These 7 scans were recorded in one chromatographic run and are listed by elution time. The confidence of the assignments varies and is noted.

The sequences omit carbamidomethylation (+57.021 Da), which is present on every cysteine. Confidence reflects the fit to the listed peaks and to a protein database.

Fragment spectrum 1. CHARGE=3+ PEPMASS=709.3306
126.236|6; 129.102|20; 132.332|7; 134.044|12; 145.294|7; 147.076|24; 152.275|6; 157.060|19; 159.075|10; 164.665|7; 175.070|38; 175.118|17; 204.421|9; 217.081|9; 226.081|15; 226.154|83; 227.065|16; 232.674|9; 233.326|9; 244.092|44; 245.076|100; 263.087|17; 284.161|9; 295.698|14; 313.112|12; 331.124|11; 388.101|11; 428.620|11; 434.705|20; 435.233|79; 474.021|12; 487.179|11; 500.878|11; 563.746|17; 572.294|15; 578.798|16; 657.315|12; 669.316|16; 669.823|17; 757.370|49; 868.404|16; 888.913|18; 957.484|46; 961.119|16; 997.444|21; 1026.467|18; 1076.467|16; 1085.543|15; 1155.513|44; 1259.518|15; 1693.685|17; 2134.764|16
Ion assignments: 147.076 [a2] | 157.060 [b2-H2O] | 175.070 [b2] | 175.118 [y1] | 244.092 [b3-H2O] | 331.124 [b4-H2O] | 435.233 [y3] | 572.294 [y4] | 578.798 [y10^2] | 757.370 [y6] | 888.913 [y17^2] | 957.484 [y8] | 1085.543 [y9]
Peptide: SSSSSSSSNSAAQSIGQHPYR picked at isotope +1
Est. probability: 90%
Next best: nothing close
Matched intensity: 36%
Bond coverage: 9 of 20
Residues whose order the peaks leave open: S5-A11, S14-I15, G16-Q17, P19-Y20

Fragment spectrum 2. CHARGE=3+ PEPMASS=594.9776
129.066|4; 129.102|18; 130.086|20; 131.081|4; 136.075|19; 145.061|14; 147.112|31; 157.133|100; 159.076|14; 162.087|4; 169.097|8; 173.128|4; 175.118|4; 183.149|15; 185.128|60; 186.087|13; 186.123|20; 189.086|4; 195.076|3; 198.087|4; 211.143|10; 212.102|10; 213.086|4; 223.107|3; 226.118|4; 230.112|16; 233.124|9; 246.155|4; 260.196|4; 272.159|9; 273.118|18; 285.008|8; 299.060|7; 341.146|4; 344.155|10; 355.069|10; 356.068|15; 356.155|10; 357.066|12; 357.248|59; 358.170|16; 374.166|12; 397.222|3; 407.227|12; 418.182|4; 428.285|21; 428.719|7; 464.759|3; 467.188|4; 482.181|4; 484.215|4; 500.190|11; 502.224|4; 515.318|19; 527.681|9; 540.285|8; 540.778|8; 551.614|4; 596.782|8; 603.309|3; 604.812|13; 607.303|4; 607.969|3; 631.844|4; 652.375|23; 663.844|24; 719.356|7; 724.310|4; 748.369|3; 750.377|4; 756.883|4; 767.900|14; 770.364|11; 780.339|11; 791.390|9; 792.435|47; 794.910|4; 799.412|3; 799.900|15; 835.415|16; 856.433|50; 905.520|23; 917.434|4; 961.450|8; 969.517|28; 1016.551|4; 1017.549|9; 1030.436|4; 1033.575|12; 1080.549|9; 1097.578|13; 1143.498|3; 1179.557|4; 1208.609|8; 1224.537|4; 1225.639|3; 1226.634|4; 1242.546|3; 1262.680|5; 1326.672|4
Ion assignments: 129.102 [y1-H2O] | 130.086 [y1-NH3] | 131.081 [int(AS-CO)] | 145.061 [int(SG)] | 147.112 [y1] | 157.133 [a2] | 159.076 [int(AS)] | 169.097 [int(AP)] | 183.149 [int(PI-CO)] | 185.128 [b2] | 186.087 [int(GQ)] | 211.143 [int(PI)] | 212.102 [int(QT-H2O)] | 230.112 [int(QT)] | 260.196 [y2] | 272.159 [b3] | 273.118 [int(SGQ)] | 344.155 [int(ASGQ)] | 357.248 [y3] | 358.170 [int(QTQ)] | 374.166 [int(SGQT)] | 428.285 [y4] | 428.719 [y8^2] | 515.318 [y5] | 540.778 [y10-NH3^2] | 604.812 [y11-NH3^2] | 631.844 [y12-CH4SO^2] | 652.375 [y6] | 663.844 [y12^2] | 719.356 [y13-NH3^2] | 767.900 [y15-CH4SO^2] | 791.390 [y15-NH3^2] | 792.435 [y8-CH4SO] | 799.412 [y7] | 799.900 [y15^2] | 835.415 [y16^2] | 856.433 [y8] | 905.520 [y9-CH4SO] | 969.517 [y9] | 1033.575 [y10-CH4SO] | 1080.549 [y10-NH3] | 1097.578 [y10] | 1208.609 [y11-NH3] | 1225.639 [y11] | 1226.634 [y11 13C] | 1262.680 [y12-CH4SO] | 1326.672 [y12]
Peptide: IASGQTQQIGM(ox)HSAPIK
Est. probability: 99%
Next best: nothing close
Matched intensity: 72%
Bond coverage: 15 of 16
Specificity: one end was not made by the enzyme
Residues whose order the peaks leave open: G4-Q5

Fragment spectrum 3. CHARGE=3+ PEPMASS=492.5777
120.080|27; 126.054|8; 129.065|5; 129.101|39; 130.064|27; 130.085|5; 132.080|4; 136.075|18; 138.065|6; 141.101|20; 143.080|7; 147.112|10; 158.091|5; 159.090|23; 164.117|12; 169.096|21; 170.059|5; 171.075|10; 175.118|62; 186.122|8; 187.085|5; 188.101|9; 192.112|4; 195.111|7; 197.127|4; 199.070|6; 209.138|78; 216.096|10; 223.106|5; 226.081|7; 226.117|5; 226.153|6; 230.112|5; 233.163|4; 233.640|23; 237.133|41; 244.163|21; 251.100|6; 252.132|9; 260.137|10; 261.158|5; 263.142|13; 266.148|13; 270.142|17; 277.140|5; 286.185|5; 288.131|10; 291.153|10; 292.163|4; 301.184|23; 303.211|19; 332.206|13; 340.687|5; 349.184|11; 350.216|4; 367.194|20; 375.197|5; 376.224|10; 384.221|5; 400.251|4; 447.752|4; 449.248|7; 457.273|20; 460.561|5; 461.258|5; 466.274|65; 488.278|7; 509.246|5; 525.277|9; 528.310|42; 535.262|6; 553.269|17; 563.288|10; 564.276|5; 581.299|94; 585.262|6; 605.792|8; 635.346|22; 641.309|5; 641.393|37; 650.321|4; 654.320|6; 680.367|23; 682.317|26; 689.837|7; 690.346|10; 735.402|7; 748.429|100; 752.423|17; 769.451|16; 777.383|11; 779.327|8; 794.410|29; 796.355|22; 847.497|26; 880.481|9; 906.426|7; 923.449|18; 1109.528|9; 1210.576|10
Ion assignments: 136.075 [Imm-Y] | 158.091 [y1-NH3] | 159.090 [Imm-W] | 175.118 [y1] | 195.111 [b2] | 233.640 [y3^2] | 252.132 [int(PAT-H2O)] | 266.148 [b3] | 270.142 [int(PAT)] | 286.185 [y2-NH3] | 291.153 [y4^2] | 303.211 [y2] | 340.687 [y5^2] | 349.184 [b4-H2O] | 367.194 [b4] | 449.248 [y3-NH3] | 466.274 [y3] | 525.277 [a5] | 535.262 [b5-H2O] | 553.269 [b5] | 563.288 [y4-H2O] | 564.276 [y4-NH3] | 581.299 [y4] | 585.262 [int(PATWE)] | 605.792 [y9^2] | 641.309 [y10^2] | 654.320 [a6] | 680.367 [y5] | 682.317 [b6] | 689.837 [y11^2] | 777.383 [y6-NH3] | 779.327 [b7-NH3] | 794.410 [y6] | 796.355 [b7] | 906.426 [y7-NH3] | 923.449 [y7] | 1109.528 [y8] | 1210.576 [y9]
Peptide: PPATWENVDYKR
Est. probability: 90%
Next best: nothing close
Matched intensity: 43%
Bond coverage: 11 of 11
Specificity: one end was not made by the enzyme
Residues whose order the peaks leave open: none

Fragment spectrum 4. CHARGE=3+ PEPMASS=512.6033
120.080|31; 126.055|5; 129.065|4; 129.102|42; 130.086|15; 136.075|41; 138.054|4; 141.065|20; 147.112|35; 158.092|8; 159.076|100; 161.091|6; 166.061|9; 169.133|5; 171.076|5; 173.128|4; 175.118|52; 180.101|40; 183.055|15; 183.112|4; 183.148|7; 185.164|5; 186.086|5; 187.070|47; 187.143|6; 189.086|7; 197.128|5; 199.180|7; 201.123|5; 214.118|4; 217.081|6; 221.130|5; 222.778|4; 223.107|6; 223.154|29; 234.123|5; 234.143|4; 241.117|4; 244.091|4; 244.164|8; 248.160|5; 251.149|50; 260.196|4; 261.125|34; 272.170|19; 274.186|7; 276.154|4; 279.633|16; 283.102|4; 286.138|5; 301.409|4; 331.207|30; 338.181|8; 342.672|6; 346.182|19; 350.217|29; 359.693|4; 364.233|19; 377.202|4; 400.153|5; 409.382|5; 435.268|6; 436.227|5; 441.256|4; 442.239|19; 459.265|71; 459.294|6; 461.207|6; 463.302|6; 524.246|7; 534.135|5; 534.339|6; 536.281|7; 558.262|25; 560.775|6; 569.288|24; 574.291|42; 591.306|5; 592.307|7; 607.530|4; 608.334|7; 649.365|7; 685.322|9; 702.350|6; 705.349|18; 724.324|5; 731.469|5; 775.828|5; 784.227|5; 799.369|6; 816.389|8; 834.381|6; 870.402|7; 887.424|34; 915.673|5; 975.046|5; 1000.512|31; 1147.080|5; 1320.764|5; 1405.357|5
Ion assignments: 158.092 [y1-NH3] | 159.076 [a2] | 175.118 [y1] | 187.070 [b2] | 274.186 [y2] | 286.138 [b3] | 331.207 [y3] | 342.672 [y6-H2O^2] | 350.217 [int(VIH)] | 364.233 [int(IHL)] | 435.268 [int(IHLA)] | 436.227 [int(HLAN)] | 441.256 [y4-H2O] | 442.239 [y4-NH3] | 459.265 [y4] | 463.302 [int(VIHL)] | 536.281 [b5] | 560.775 [y10-NH3^2] | 569.288 [y10^2] | 574.291 [y5] | 649.365 [b6] | 685.322 [y6-NH3] | 702.350 [y6] | 799.369 [y7-NH3] | 816.389 [y7] | 870.402 [y8-NH3] | 887.424 [y8] | 1000.512 [y9]
Peptide: DAVIHLANQDQGVR
Est. probability: 99%
Next best: nothing close
Matched intensity: 45%
Bond coverage: 12 of 13
Specificity: one end was not made by the enzyme
Residues whose order the peaks leave open: D1-A2

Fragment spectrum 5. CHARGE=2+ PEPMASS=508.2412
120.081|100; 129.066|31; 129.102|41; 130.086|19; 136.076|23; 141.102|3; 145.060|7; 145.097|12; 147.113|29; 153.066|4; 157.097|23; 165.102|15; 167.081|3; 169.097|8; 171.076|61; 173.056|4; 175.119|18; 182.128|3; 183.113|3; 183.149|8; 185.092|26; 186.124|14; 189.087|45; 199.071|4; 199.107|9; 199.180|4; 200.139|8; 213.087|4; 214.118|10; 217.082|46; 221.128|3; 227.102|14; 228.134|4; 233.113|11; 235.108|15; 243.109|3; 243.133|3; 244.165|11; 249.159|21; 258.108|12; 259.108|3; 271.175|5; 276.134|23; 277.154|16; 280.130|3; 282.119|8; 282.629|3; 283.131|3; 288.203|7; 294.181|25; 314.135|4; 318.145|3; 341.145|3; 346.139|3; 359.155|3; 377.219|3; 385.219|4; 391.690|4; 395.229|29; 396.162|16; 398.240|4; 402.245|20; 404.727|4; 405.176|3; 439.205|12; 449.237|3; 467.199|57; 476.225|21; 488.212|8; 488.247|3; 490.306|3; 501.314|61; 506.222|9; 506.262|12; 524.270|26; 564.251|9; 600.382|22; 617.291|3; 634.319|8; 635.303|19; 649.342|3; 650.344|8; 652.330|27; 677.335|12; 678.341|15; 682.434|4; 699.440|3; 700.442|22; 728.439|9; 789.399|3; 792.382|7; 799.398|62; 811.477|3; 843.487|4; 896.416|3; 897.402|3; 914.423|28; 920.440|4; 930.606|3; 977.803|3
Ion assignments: 120.081 [Imm-F] | 129.102 [y1-H2O] | 130.086 [y1-NH3] | 147.113 [y1] | 189.087 [a2] | 199.071 [b2-H2O] | 217.082 [b2] | 277.154 [y2-NH3] | 294.181 [y2] | 341.145 [int(QET-H2O)] | 346.139 [b3-H2O] | 359.155 [int(QET)] | 377.219 [y3-H2O] | 391.690 [y6-NH3^2] | 395.229 [y3] | 405.176 [int(FQE)] | 506.222 [int(FQET)] | 506.262 [y4-H2O] | 524.270 [y4] | 634.319 [y5-H2O] | 635.303 [y5-NH3] | 652.330 [y5] | 799.398 [y6] | 896.416 [y7-H2O] | 897.402 [y7-NH3] | 914.423 [y7]
Peptide: TDFQETFK
Est. probability: 99%
Next best: nothing close
Matched intensity: 41%
Bond coverage: 7 of 7
Specificity: one end was not made by the enzyme
Residues whose order the peaks leave open: none

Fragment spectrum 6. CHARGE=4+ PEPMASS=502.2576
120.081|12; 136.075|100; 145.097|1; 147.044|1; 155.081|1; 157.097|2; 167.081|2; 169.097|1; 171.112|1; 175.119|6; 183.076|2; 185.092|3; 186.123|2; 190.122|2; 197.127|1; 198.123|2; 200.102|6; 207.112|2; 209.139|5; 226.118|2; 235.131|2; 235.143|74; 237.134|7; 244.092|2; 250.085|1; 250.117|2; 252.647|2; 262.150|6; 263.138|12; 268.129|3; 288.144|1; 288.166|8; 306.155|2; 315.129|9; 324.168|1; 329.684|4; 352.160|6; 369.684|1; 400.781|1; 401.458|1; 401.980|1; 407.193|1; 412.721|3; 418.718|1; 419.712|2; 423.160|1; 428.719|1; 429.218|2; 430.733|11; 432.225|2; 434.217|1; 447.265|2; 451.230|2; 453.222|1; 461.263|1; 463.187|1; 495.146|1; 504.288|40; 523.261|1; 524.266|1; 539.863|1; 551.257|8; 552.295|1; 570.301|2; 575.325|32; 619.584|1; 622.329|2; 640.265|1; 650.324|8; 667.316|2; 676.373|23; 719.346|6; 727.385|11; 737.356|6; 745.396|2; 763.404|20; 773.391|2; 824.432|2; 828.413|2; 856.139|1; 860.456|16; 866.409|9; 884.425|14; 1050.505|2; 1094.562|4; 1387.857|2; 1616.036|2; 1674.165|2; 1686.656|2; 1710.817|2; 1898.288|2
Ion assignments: 175.119 [y1] | 200.102 [b4-NH3^2] | 288.144 [y2-H2O] | 288.166 [y5^2] | 306.155 [y2] | 329.684 [y6-H2O^2] | 429.218 [b8^2] | 575.325 [y5] | 676.373 [y6] | 773.391 [y7-H2O]
Peptide: SRTAELQAEIDDTVGIMR picked at isotope +1
Est. probability: 70%
Next best: nothing close

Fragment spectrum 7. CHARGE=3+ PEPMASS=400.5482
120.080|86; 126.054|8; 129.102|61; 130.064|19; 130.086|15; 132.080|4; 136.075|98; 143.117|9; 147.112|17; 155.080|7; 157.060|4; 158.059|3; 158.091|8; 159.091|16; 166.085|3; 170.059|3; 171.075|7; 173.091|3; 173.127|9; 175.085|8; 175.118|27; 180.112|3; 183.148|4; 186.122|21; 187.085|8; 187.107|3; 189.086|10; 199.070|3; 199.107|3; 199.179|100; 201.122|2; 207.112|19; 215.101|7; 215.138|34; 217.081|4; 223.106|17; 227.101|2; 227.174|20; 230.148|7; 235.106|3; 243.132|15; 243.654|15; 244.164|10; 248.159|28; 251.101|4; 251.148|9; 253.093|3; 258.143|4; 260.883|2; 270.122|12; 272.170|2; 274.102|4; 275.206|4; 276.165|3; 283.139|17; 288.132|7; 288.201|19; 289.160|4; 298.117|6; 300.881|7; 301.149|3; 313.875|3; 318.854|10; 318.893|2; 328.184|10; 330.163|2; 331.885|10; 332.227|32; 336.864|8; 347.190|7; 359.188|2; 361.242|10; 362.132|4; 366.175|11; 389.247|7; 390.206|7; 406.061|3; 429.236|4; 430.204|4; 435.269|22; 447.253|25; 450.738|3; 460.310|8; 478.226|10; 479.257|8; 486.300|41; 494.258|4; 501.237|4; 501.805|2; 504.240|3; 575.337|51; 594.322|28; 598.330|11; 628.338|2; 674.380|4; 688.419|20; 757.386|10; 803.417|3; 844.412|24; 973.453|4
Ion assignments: 120.080 [Imm-F] | 129.102 [y1-H2O] | 130.086 [y1-NH3] | 136.075 [Imm-Y] | 147.112 [y1] | 199.179 [a2] | 227.174 [b2] | 275.206 [y2] | 301.149 [int(DGK)] | 330.163 [int(LES)] | 332.227 [y3] | 447.253 [y4] | 478.226 [y8-H2O^2] | 594.322 [y5] | 757.386 [y6] | 844.412 [y7] | 973.453 [y8]
Peptide: LLESYFDGKK
Est. probability: 99%
Next best: nothing close
Matched intensity: 42%
Bond coverage: 8 of 9
Specificity: one end was not made by the enzyme
Residues whose order the peaks leave open: none

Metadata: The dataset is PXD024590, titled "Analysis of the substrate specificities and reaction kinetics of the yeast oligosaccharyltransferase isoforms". Taxon: Saccharomyces cerevisiae. The study compares the two isoforms of the yeast oligosaccharyltransferase complex, containing either Ost3p or Ost6p, purified from engineered strains that express only one isoform. Mass spectrometry of the purified complexes measured glycosylation site occupancy (after EndoH treatment) and site-specific glycan profiles on the complex glycoproteins Stt3p, Wbp1p and Ost1p. Kinetic assays with synthetic peptides and lipid-linked oligosaccharides were done separately by UPLC. The digest was prepared with trypsin. The spectra come from Q Exactive, and fragmentation was by HCD.